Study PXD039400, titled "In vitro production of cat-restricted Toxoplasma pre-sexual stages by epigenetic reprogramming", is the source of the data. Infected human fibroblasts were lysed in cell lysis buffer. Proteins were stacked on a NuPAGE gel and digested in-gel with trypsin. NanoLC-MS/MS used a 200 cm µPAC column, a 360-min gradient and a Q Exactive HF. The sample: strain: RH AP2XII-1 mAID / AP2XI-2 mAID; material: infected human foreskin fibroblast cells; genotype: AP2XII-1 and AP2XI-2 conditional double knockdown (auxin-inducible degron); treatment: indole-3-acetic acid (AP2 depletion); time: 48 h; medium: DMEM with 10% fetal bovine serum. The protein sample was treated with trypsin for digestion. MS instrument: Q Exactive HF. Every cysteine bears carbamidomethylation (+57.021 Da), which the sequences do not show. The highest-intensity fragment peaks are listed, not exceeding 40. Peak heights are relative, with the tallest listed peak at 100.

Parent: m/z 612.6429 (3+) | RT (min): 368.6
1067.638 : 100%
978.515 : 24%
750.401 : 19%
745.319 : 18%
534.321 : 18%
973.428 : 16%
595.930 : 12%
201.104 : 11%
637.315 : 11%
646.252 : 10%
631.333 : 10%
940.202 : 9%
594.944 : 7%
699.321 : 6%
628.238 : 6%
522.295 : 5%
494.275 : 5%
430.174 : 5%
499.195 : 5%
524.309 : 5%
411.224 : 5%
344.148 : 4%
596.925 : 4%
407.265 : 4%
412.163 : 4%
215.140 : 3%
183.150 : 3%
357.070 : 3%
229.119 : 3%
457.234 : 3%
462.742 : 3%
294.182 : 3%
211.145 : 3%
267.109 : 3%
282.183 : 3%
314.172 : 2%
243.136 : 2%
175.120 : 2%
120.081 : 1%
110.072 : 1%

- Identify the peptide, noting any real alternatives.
  EHYSEVLDLLDDLFK (99%)

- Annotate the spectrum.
  - 110.072: immonium H
- 120.081: immonium F
- 267.109: b_2
- 294.182: y_2
- 344.148: internal-LDD
- 407.265: y_3
- 412.163: b_3-H2O
- 430.174: b_3
- 499.195: b_4-H2O
- 522.295: y_4
- 628.238: b_5-H2O
- 637.315: y_5
- 646.252: b_5
- 745.319: b_6
- 750.401: y_6
- 973.428: b_8
- 978.515: y_8

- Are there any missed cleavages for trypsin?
  None.

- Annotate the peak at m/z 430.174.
  The ion b_3 gives the peak at m/z 430.174; it corresponds to the first 3 residues (EHY), charge 1+.